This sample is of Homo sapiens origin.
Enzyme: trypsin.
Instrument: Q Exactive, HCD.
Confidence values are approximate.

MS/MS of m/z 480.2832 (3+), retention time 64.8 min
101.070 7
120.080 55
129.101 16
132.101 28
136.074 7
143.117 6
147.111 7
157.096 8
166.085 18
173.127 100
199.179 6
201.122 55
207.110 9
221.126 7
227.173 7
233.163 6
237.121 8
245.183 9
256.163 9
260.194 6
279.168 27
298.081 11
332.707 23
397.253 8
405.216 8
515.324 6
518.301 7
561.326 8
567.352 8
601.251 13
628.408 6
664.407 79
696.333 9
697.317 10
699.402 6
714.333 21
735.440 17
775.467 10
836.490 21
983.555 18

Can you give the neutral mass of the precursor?
Result 1437.828 Da; calc: (m/z − 1.00728) × 3.

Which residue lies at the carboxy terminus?
Lysine, symbol K.

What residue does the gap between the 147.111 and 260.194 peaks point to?
Gap of 113.083 observed, consistent with residue mass 113.084 for leucine or isoleucine (L/I).

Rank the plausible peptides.
TVVGVFTAPGLHLK
Conf.: very high, 99%

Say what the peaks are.
mz,ion
173.127,a2
664.407,y6
120.080,F immonium
201.122,b2
332.707,y6²⁺
836.490,y8
983.555,y9
735.440,y7
129.101,y1-H2O
256.163,internal-VVG
561.326,y11-H2O²⁺
397.253,y3
157.096,internal-VG
567.352,y5
147.111,y1
518.301,internal-PGLHL
260.194,y2

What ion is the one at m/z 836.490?
m/z: 836.490 | Ion: y8 | Description: the last 8 residues (TAPGLHLK), charge 1+